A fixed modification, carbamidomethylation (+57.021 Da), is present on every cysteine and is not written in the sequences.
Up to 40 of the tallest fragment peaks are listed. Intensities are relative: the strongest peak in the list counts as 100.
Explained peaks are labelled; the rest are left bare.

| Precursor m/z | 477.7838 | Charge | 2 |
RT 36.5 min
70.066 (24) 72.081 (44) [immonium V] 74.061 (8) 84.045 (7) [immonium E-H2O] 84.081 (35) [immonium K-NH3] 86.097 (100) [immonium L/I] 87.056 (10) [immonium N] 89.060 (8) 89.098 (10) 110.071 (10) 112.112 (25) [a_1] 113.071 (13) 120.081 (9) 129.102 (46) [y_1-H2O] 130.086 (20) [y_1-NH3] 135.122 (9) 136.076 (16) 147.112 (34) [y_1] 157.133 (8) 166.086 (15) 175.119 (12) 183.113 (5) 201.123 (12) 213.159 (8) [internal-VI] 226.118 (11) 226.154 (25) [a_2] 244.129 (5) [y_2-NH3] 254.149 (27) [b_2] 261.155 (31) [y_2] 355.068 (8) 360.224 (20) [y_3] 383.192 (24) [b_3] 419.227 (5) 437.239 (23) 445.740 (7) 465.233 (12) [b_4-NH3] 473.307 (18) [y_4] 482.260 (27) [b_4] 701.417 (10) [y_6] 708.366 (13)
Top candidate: (+26.02)-LNEVIVNK
Confidence in the match: 90%
Explained intensity: 70%; Bond coverage: 6 of 7; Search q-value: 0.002; Precursor neutral mass: 953.553 Da; Stretches of unproven order: L1-N2

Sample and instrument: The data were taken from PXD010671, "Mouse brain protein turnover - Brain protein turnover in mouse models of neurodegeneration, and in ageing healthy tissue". Organism(s): Mus musculus. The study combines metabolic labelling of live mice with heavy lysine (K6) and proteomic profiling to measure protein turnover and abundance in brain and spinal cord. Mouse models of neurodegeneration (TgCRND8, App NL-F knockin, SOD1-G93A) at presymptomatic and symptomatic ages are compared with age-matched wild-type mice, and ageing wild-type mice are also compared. The sample: medium: heavy lysine (13C6-lysine) diet. For digestion, trypsin was used. Precursors were fragmented using HCD; instrument: Q Exactive.